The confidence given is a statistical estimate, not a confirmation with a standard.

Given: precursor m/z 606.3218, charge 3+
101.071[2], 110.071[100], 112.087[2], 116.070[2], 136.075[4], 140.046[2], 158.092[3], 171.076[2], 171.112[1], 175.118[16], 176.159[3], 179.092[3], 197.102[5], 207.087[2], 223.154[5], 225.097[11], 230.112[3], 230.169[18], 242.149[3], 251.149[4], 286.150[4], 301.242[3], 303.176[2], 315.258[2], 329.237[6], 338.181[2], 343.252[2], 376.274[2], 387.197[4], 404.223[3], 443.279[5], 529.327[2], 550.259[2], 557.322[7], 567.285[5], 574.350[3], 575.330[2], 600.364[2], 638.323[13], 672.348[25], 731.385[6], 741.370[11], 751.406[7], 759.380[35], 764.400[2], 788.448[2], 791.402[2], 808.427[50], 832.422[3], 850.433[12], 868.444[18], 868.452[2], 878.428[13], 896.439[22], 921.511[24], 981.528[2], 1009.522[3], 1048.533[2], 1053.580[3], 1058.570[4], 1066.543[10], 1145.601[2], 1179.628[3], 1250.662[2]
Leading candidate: [TMT6plex]-VNNN[Deamidated]SHLGLAYTQR
Estimated probability: 0.98
Modified residues: a TMT 6/10/11-plex tag on the N-terminus and deamidation on N4
Elemental formula: C75[13C]4H126N23[15N]O25
Theoretical neutral mass: 1815.9431 Da
Error: +0.3 ppm
Protein: Voltage-dependent anion-selective channel protein 2 (NEMVEDRAFT_v1g194326, A7SWS9)
Position in protein: 238-251
Organism: Nematostella vectensis
Measured neutral mass: 1815.944 Da
Residues whose order the peaks leave open: none
Annotated peaks: imm. H 110.071, y7 808.427, b5 759.380, b4 672.348, y8 921.511, b6 896.439, a6 868.444, intact tag 230.169, y1 175.118, y5 638.323, b6-H2O 878.428, b5-H2O 741.370, int. SH 225.097, b8 1066.543, b3 557.322, y6 751.406, a5 731.385, b1 329.237, y4 567.285, b2 443.279, int. HL-CO 223.154, int. SH-CO 197.102, int. HL 251.149, y9 1058.570, y2-NH3 286.150, y3-NH3 387.197, imm. Y 136.075, b7 1009.522, a1 301.242, int. TQ 230.112, int. GLA 242.149, b9 1179.628, y1-NH3 158.092, y3 404.223, a7 981.528, int. SHL 338.181, y7-NH3 791.402, y10 1145.601, b8-H2O 1048.533, y2 303.176, imm. R-NH3 112.087, a3 529.327, b10 1250.662, y4-NH3 550.259, imm. Q 101.071, int. SH-H2O 207.087, int. LG 171.112

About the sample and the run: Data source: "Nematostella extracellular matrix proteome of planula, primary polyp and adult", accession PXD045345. The sample originates from Nematostella vectensis. Conditions of this sample: material: decellularized mesoglea (extracellular matrix). Peptides were produced with trypsin as the protease. Mass spectrometer used: Q Exactive.